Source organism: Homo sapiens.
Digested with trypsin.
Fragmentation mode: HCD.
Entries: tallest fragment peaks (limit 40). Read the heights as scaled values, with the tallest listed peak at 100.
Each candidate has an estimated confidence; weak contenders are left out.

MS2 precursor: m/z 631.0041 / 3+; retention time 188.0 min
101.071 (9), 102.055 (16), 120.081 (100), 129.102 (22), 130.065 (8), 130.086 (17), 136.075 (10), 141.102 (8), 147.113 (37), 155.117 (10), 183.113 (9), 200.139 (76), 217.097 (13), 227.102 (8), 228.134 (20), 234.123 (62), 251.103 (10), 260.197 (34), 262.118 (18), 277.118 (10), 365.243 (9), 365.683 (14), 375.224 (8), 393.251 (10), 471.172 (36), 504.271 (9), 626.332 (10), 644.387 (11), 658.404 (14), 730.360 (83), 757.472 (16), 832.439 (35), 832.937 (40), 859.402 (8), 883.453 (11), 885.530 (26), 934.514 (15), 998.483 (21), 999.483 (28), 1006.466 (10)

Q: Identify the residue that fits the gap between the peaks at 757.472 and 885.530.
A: The gap amounts to 128.058; the matching residue is glutamine (Q) at residue mass 128.059.

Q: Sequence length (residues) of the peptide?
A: 15 residues.

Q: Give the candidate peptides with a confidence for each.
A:
  NILRFIQFEPEEDIK (99%)

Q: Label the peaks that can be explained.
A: y1 at 147.113 | y2 at 260.197 | y3 at 375.224 | y4 at 504.271 | y6 at 730.360 | y6++ at 365.683 | y7 at 859.402 | y8 at 1006.466 | y13++ at 832.439 | b2 at 228.134 | b5 at 644.387 | b6 at 757.472 | b7 at 885.530 | y1-H2O at 129.102 | y1-NH3 at 130.086 | a2 at 200.139 | int(EP) at 227.102 | int(FE) at 277.118 | int(PEED) at 471.172 | immonium Q at 101.071 | immonium E at 102.055 | immonium F at 120.081 | y13++ 13C at 832.937

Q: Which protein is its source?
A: Ufm1-specific protease 2 (UFSP2, Q9NUQ7), residues 83 to 97.

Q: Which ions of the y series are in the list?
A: y1, y2, y3, y4, y6, y7, y8 and y13.